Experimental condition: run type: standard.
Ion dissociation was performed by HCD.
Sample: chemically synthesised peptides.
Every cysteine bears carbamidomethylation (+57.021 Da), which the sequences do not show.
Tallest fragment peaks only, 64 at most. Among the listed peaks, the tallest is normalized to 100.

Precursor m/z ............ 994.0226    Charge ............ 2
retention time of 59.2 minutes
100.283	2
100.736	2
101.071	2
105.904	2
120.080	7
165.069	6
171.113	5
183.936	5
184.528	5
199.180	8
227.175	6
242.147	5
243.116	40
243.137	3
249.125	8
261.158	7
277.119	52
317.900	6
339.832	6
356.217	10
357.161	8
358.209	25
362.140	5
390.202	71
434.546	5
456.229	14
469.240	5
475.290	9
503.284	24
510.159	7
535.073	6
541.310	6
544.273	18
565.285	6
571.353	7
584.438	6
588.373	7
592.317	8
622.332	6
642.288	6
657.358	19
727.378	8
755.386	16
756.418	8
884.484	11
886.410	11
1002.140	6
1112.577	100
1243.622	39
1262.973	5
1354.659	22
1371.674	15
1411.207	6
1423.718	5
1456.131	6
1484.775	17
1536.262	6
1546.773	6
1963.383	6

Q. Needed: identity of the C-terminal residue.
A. Lysine, symbol K.

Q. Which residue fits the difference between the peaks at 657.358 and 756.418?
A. With a residue mass of 99.068, valine (V) matches the gap of 99.060.

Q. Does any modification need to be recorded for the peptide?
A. Nope.

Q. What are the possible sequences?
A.
- FELLLQMPMGAVLGEPNK | firm

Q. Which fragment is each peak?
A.
261.158	y2
358.209	y3
544.273	y5
657.358	y6
756.418	y7
884.484	y9
1112.577	y11
1243.622	y12
1371.674	y13
1484.775	y14
277.119	b2
390.202	b3
503.284	b4
469.240	y4-H2O
1354.659	y13-NH3
249.125	a2
475.290	a4
171.113	AV internal
199.180	LL-CO internal
227.175	LL internal
356.217	ELL internal
357.161	QMP internal
456.229	PMGAV internal
101.071	imm. Q
120.080	imm. F

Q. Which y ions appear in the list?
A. y2, y3, y5, y6, y7, y9, y11, y12, y13 and y14.